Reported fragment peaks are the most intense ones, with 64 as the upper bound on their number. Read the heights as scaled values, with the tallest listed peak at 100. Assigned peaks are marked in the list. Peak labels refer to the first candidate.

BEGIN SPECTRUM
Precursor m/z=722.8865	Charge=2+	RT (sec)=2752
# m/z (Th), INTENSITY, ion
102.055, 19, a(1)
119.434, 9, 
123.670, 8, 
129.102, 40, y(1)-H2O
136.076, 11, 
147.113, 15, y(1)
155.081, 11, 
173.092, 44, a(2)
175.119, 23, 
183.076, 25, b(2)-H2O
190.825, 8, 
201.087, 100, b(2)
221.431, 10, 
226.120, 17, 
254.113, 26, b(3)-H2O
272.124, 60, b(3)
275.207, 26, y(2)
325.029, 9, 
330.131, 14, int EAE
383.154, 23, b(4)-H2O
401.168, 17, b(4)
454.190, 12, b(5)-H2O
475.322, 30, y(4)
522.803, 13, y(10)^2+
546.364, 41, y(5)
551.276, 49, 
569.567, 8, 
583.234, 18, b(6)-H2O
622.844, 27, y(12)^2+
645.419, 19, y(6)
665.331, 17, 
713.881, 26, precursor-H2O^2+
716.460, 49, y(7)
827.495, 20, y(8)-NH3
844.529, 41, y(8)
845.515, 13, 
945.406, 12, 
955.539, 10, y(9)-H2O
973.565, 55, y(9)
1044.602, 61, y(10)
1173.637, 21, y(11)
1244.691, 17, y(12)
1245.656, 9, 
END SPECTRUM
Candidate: EAAEAEQAVASIKK
Conf.: very strong, 99%
Modified residues: none
Chemical formula: C61H105N17O23
Monoisotopic mass: 1443.7569 Da
Error: +1.1 ppm
Intensity explained: 80%
Backbone bonds with an ion: 11 of 13
Source protein: 3-ketoacyl-(Acyl-carrier-protein) reductase (fabG, A0ABN3ZCV7)
Position in protein: 80-93

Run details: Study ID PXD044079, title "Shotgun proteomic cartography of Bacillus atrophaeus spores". The sample is from Bacillus atrophaeus ATCC 9372. Sample details: strain: ATCC 9372; material: spores; extract: SDS-PAGE single band, trypsin digest. Protease: trypsin. Run on Q Exactive HF.